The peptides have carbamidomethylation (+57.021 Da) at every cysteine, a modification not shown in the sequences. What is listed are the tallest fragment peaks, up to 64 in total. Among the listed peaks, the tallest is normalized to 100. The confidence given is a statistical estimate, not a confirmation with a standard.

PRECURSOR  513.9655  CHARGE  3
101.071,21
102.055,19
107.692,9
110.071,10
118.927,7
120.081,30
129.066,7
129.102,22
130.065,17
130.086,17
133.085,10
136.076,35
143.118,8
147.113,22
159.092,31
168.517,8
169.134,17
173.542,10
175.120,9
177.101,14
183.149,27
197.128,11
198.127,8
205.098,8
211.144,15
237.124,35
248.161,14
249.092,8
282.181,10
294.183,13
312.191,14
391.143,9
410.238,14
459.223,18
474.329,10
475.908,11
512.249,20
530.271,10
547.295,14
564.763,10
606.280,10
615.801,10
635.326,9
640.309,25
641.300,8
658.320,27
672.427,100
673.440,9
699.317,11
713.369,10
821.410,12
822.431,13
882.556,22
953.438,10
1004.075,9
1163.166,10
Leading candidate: M(+15.99)TPLAQPLPTLLTK
Confidence: 99%
Lower-ranked matches: none
Modified residues: oxidation on M1
Chemical formula: C70H122N16O20S
Theoretical neutral mass: 1538.8742 Da
Precursor error: +0.3 ppm
Explained intensity: 44%
Cleavages seen: 8 of 13
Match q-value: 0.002
Protein: Protein PET54 (PET54, P10834)
Precursor neutral mass: 1538.875 Da
Residues the ladder does not order: M1-T2, P3-L4, P7-L8, P9-T10
Identified fragments:
y6 672.427
b6 658.320
b6-H2O 640.309
y1-H2O 129.102
y8 882.556
y1 147.113
imm. Q 101.071
b5-H2O 512.249
b4 459.223
y1-NH3 130.086
int TPL 312.191
int PLAQ 410.238
y2 248.161
int TPL-H2O 294.183
b5 530.271
int PLA 282.181
y4 474.329
b2 249.092
b6-NH3 641.300

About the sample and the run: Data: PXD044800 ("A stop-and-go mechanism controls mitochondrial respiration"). Species of origin: Saccharomyces cerevisiae. Mitochondria solubilised in digitonin for blue-native PAGE slices, or in Laemmli buffer for SDS-PAGE sections; in-gel tryptic digestion; nano-LC C18 reversed phase; Orbitrap Exploris 480, positive mode, data-dependent HCD MS/MS, label-free. Sample conditions: material: mitochondria. Peptides were produced with trypsin as the protease. Instrument for these spectra: Orbitrap Exploris 480.